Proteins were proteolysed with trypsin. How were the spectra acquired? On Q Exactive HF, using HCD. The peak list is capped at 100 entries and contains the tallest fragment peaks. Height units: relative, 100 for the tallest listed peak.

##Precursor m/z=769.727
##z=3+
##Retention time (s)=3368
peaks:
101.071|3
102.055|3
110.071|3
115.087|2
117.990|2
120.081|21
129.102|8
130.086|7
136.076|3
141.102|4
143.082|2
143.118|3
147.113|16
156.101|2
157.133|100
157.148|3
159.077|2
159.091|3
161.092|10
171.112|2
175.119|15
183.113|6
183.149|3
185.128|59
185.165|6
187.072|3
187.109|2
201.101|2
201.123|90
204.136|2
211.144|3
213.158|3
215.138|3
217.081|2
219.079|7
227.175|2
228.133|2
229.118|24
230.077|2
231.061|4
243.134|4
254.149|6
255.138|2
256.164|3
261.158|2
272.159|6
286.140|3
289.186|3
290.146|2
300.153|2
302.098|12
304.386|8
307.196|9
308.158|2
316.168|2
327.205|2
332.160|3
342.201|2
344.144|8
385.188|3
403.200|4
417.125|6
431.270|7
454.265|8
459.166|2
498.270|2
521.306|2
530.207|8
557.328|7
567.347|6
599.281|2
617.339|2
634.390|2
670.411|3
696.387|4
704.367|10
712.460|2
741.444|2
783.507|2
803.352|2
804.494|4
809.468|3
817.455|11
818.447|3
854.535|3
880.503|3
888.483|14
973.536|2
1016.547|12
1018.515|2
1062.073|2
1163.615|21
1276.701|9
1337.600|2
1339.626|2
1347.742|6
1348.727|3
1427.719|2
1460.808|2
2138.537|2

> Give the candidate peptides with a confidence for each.
1. DLDDAVSMLALFQALSADQKR	99%

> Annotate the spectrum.
mz,ion
101.07,Imm-Q
120.08,Imm-F
175.12,y1
201.12,a2
229.12,b2
254.15,internal ALS-H2O
272.16,internal ALS
286.14,internal DAV
302.10,internal DDA
316.17,internal MLA
344.14,b3
403.20,internal SMLA
431.27,y3
459.17,b4
530.21,b5
617.34,y5
704.37,y6
817.46,y7
888.48,y8
1016.55,y9
1163.62,y10
1276.70,y11
1347.74,y12
1460.81,y13